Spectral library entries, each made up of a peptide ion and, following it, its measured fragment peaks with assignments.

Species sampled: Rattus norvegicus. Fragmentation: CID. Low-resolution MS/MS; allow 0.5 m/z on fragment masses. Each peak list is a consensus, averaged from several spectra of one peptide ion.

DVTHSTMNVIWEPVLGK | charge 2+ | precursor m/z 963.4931
513.30,65 (y5)
624.40,21 (y6-18)
642.50,24
797.30,18
805.70,33
806.80,31
828.40,68 (y7)
829.50,37 (y7 iso1)
856.40,25 (y15^2)
857.20,20
886.60,21
906.20,39 (y16^2)
910.20,21
911.10,17
927.40,21
928.40,51
929.40,36
937.20,18
941.50,76 (y8)
942.60,40 (y8 iso1)
944.60,20
945.50,48
946.10,100
947.20,19
985.30,31 (b9)
1040.50,18 (y9)
1098.50,65 (b10)
1099.40,35 (b10 iso1)
1154.50,23 (y10)
1155.50,19 (y10 iso1)
1284.60,34 (b11)
1285.60,43 (y11)
1286.60,22 (y11 iso1)
1386.60,22 (y12)
1387.60,25
1413.50,80 (b12)
1414.60,50 (b12 iso1)
1415.60,24
1473.70,28 (y13)
1474.60,19 (y13 iso1)
Confidence: almost certain, 99%